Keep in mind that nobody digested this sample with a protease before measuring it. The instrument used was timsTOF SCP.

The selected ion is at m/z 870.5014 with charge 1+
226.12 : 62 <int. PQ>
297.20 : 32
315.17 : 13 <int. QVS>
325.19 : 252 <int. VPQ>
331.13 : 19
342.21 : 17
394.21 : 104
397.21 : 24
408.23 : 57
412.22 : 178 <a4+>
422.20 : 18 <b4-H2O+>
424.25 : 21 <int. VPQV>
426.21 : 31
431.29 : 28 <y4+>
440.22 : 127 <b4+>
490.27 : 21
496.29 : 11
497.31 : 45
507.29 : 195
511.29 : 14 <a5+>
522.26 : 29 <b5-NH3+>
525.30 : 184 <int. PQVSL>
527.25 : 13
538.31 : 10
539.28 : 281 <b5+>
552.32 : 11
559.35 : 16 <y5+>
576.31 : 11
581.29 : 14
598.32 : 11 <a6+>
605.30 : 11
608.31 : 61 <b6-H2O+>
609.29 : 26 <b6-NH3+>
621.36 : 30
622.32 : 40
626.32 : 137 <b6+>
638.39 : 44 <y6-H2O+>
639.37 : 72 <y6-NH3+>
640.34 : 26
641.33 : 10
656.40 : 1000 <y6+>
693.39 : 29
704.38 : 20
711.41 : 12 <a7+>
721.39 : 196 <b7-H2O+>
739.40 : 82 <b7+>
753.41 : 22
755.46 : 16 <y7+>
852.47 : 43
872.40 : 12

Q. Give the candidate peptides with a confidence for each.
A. DVPQVSLI (almost certain)